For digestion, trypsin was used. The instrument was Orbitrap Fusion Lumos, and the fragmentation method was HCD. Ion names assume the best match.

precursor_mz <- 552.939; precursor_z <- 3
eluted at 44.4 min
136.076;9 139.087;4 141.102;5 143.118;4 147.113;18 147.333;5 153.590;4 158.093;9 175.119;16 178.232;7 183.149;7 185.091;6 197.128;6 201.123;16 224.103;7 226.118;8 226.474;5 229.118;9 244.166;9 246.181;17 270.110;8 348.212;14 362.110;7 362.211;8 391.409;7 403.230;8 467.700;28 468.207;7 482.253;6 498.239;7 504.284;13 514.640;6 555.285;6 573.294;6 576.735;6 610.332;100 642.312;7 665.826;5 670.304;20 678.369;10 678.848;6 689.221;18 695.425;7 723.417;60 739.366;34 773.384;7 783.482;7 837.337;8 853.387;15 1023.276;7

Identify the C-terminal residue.
It is lysine (K).

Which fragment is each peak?
147.113 y1 +K, 246.181 y2 +V, 573.294 y5 +PDD, 837.337 y7 +PS(+79.97), 467.700 y8²⁺ +P, 610.332 b6, 723.417 b7 +L, 362.211 b7²⁺, 642.312 y6-H3PO4, 739.366 y7-H3PO4, 695.425 a7, 201.123 DL-CO internal, 229.118 DL internal, 270.110 PGD internal, 362.110 PPS(+79.97) internal, 689.221 PPS(+79.97)PDD internal

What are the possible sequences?
1. ALRPGDLPPS(+79.97)PDDVK - firm

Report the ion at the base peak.
Ion b6 is the peak at m/z 610.332: the first 6 residues (ALRPGD), charge 1+.

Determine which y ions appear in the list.
y1, y2, y5, y7 and y8.